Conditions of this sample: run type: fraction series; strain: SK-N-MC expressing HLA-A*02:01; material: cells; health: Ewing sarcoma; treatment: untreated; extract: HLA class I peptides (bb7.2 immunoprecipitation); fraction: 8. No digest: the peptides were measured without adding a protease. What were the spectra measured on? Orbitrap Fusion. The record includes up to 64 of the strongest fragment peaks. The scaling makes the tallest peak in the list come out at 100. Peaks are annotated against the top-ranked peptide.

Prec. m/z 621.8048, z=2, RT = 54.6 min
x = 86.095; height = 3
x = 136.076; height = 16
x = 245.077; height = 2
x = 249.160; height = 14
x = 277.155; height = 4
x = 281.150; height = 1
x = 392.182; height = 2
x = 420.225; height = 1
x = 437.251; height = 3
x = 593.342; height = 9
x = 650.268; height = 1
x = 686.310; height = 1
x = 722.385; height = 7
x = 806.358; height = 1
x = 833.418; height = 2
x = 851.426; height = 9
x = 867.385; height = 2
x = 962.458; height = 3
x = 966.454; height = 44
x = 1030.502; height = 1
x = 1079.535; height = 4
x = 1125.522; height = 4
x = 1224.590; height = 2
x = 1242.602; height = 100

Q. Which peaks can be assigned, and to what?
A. 86.10 [L/I immonium]; 136.08 [Y immonium]; 245.08 [int. DE]; 249.16 [a2]; 277.16 [b2]; 281.15 [y2]; 392.18 [b3]; 420.23 [y3-NH3]; 437.25 [y3]; 593.34 [y5]; 650.27 [b5]; 722.39 [y6]; 806.36 [b7]; 833.42 [y7-H2O]; 851.43 [y7]; 962.46 [b8]; 966.45 [y8]; 1079.54 [y9]; 1125.52 [b9]; 1242.60 [prec]

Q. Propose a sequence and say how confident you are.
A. YIDEEGVRYV, 99%

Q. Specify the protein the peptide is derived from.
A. Histone deacetylase complex subunit SAP130 (SAP130, Q9H0E3), residues 880 to 889.

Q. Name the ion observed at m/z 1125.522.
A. The ion at m/z 1125.522 is b9, corresponding to the first 9 residues (YIDEEGVRY), charge 1+.

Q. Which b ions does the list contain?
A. b2, b3, b5, b7, b8 and b9.